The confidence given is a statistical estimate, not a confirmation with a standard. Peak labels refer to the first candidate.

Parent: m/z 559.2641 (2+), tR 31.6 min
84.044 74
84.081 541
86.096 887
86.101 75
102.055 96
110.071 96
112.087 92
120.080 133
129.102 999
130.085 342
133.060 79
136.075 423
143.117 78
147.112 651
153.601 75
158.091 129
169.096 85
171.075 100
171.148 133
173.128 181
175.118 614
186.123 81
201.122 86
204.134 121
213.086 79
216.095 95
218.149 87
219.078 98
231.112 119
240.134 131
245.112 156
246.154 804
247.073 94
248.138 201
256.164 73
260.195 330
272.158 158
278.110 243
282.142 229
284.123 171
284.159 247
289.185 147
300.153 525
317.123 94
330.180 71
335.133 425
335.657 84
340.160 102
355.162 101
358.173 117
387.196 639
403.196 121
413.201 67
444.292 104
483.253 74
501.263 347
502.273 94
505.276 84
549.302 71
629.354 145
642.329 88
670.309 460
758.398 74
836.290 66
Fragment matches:
  86.096 imm. L/I
  387.196 y3
  175.118 y1
  670.309 y6
  335.133 b3
  136.075 imm. Y
  278.110 b2
  284.123 internal PAD
  158.091 y1-NH3
  317.123 b3-H2O
  112.087 imm. R-NH3
  335.657 y6++
Assignment: YNGIPADPDR
Chance of being right: 95%
Alternative assignments: nothing close
Modifications: none; Calculated monoisotopic mass: 1116.5200 Da; Intensity explained: 31%; Bonds covered: 5 of 9; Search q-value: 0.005; Protein's organism: Nitrospira moscoviensis

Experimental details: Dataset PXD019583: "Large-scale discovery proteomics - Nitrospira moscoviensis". The sample was sourced from Nitrospira moscoviensis. Protease for the digest: trypsin. The instrument was Q Exactive.